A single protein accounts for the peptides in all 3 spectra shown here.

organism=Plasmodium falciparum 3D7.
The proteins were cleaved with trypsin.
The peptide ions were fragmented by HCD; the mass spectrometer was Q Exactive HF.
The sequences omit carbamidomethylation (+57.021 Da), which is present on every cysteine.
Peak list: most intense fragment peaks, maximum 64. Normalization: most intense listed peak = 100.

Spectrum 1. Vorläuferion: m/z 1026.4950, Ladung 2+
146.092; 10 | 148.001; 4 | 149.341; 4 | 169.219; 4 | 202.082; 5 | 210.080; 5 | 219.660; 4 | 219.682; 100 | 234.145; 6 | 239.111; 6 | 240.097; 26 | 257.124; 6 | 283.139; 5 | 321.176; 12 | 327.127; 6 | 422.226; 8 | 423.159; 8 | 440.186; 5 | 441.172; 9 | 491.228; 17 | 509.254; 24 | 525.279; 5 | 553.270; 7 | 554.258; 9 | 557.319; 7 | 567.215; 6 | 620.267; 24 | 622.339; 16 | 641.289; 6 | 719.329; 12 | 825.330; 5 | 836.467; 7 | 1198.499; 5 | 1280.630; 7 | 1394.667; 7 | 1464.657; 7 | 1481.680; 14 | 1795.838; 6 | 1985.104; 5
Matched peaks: 240.10 [b2-NH3], 509.25 [y5], 622.34 [y6], 1481.68 [y14], 321.18 [y3], 554.26 [b5-NH3], 441.17 [b4-NH3], 422.23 [y4], 1280.63 [y12], 836.47 [y8], 553.27 [b5-H2O], 1394.67 [y13], 1464.66 [y14-NH3], 234.15 [y2], 327.13 [b3-NH3], 1795.84 [y17], 257.12 [b2], 239.11 [b2-H2O], 641.29 [b6-NH3], 1198.50 [b11-H2O], 440.19 [b4-H2O], 202.08 [int. SN]
Likeliest peptide: QQSNISNSNQDTLLSTSSK
Confidence in the match: firm, 99%

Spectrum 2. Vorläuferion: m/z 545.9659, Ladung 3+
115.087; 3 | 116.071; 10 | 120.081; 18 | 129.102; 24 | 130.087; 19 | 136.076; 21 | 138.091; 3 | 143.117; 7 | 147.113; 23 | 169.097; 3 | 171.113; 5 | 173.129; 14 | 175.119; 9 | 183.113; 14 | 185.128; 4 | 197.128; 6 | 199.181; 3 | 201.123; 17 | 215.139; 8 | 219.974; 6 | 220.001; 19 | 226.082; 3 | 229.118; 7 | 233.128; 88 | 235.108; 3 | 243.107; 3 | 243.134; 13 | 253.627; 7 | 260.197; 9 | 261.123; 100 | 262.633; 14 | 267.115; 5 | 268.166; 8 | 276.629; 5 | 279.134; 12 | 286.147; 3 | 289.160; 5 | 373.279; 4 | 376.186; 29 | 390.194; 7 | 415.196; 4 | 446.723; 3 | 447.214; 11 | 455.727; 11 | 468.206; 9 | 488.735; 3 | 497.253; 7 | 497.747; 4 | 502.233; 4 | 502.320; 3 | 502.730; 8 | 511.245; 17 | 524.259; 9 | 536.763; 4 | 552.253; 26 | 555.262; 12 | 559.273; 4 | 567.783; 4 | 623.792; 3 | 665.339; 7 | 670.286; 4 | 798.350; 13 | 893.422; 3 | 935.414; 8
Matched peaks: 552.25 [b4], 129.10 [y1-H2O], 147.11 [y1], 130.09 [y1-NH3], 511.25 [b8(2+)], 447.21 [b7(2+)], 260.20 [y2], 524.26 [a4], 502.73 [b8-NH3(2+)], 390.19 [b6(2+)], 665.34 [b5], 276.63 [b4(2+)], 559.27 [b9-NH3(2+)], 502.23 [b8-H2O(2+)], 415.20 [b3], 373.28 [y3], 567.78 [b9(2+)], 286.15 [b2], 623.79 [b10-NH3(2+)], 502.32 [y4], 893.42 [b7]
Likeliest peptide: EREHLNNQLEILK
Confidence in the match: firm, 99%

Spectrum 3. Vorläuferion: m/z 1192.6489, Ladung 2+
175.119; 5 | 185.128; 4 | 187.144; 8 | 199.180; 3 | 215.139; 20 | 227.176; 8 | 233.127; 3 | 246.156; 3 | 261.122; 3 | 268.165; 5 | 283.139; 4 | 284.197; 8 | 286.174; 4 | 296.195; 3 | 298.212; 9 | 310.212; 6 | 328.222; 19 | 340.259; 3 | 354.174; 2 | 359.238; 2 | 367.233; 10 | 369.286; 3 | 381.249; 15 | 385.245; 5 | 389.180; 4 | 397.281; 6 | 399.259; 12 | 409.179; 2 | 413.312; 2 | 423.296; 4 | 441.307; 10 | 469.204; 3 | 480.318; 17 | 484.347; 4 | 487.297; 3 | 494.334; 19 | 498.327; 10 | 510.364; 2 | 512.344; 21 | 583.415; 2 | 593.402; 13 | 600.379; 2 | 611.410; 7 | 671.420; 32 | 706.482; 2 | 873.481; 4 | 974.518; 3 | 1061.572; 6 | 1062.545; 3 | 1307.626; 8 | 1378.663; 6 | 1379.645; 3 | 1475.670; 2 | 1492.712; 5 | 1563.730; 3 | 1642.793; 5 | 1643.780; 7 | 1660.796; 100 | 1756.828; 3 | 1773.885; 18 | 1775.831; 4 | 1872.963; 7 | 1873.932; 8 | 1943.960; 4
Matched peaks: 1660.80 [y16], 671.42 [y6], 512.34 [b5], 215.14 [b2], 328.22 [b3], 494.33 [b5-H2O], 1773.89 [y17], 381.25 [int. AVLP], 593.40 [b6-H2O], 441.31 [b4], 298.21 [int. ILA], 187.14 [a2], 227.18 [int. II], 1307.63 [y12], 284.20 [int. LAV], 1872.96 [y18], 611.41 [b6], 1643.78 [y16-NH3], 310.21 [b3-H2O], 397.28 [int. ILAV], 1378.66 [y13], 1061.57 [y10], 1642.79 [y16-H2O], 175.12 [y1], 1492.71 [y14], 484.35 [a5], 423.30 [b4-H2O], 1943.96 [y19], 873.48 [y8], 185.13 [int. LA], 283.14 [int. PAN], 340.26 [int. IIL], 1756.83 [y17-NH3], 974.52 [y9], 469.20 [int. PANAD], 487.30 [y4], 199.18 [int. II-CO], 1563.73 [y15], 246.16 [y2], 600.38 [y5], 359.24 [y3], 583.42 [a6], 413.31 [a4], 354.17 [int. PANA], 706.48 [b7-H2O], 1475.67 [y14-NH3]
Likeliest peptide: TIILAVLPANADMSTSDALQIAR
Confidence in the match: firm, 99%

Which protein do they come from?
Dynamin-like protein (PF3D7_1145400, Q8IHR4).

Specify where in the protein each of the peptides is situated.
TIILAVLPANADMSTSDALQIAR (175-197), QQSNISNSNQDTLLSTSSK (555-573), EREHLNNQLEILK (685-697).

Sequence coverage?
Together they cover 55 out of 837 residues (7%).